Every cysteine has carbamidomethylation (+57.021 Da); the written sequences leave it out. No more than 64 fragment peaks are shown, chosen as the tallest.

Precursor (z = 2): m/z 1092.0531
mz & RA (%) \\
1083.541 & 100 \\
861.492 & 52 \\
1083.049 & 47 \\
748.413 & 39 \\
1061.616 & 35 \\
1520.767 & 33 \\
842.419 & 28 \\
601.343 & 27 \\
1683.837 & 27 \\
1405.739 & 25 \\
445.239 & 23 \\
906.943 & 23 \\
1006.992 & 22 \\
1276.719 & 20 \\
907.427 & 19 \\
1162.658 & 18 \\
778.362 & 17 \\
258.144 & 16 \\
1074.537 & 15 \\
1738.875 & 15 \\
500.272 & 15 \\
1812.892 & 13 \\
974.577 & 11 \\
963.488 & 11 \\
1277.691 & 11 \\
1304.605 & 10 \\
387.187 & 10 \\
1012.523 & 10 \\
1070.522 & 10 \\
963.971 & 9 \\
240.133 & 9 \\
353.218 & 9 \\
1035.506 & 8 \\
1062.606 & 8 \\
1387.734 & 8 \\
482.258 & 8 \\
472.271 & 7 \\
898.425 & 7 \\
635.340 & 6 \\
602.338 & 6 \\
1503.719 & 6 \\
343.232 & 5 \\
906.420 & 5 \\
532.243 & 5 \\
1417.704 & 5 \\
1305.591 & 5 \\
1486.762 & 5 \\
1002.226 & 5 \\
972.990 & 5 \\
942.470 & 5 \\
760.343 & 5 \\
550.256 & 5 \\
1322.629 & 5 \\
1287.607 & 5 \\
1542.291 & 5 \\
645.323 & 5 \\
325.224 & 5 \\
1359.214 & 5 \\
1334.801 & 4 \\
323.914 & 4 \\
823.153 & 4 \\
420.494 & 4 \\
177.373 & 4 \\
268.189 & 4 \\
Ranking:
1. LGSLEYDENTSIIFRPNSK: 0.99
Modifications: none
Chemical formula: C96H151N25O33
Precursor mass error: +0.5 ppm
Cleavages seen: 15 of 18
Precursor neutral mass: 2182.092 Da
Ions assigned:
1083.541  p-NH3++
861.492  y7
1083.049  p-H2O++
748.413  y6
1061.616  y9
1520.767  y13
842.419  y14++
601.343  y5
1683.837  y14
1405.739  y12
445.239  y4
906.943  y15++
1006.992  y17++
1276.719  y11
1162.658  y10
778.362  b7
258.144  b3
1738.875  b15
500.272  b5
1812.892  y15
974.577  y8
963.488  y16++
1304.605  b12-H2O
387.187  GSLE internal
240.133  b3-H2O
353.218  b4-H2O
1035.506  y18++
1387.734  y12-H2O
482.258  b5-H2O
898.425  y15-NH3++
1503.719  y13-NH3
1417.704  b13-H2O
1305.591  b12-NH3
760.343  b7-H2O
1322.629  b12
645.323  b6-H2O

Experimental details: Experimental condition: run type: standard. Fragmentation type: HCD. The peptides are synthetic standards.